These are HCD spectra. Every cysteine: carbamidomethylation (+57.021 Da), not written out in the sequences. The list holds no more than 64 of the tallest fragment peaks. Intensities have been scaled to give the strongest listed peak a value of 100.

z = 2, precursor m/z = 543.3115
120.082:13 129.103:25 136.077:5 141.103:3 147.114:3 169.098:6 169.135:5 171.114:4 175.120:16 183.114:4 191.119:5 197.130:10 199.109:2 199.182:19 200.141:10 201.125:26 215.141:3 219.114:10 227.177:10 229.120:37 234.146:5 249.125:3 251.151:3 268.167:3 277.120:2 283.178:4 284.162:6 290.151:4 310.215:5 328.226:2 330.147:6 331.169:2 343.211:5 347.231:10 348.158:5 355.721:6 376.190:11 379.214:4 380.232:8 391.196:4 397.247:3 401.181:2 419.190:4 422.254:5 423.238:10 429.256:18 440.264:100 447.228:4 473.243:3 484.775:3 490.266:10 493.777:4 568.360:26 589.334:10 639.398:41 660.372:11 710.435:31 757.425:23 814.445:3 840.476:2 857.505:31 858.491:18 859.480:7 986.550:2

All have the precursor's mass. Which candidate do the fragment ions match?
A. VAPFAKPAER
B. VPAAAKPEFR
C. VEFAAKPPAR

Result: C, VEFAAKPPAR.

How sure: 0.99
What each peak is: 175.120 = y(1), 343.211 = y(3), 440.264 = y(4), 568.360 = y(5), 639.398 = y(6), 710.435 = y(7), 355.721 = y(7)++, 857.505 = y(8), 429.256 = y(8)++, 986.550 = y(9), 493.777 = y(9)++, 229.120 = b(2), 376.190 = b(3), 447.228 = b(4), 422.254 = y(4)-H2O, 423.238 = y(4)-NH3, 484.775 = y(9)-H2O++, 201.125 = a(2), 141.103 = int PA-CO, 169.098 = int PA, 191.119 = int FA-CO, 200.141 = int AK, 219.114 = int FA, 249.125 = int EF-CO, 277.120 = int EF, 290.151 = int FAA, 330.147 = int EFA-H2O, 348.158 = int EFA, 120.082 = immonium F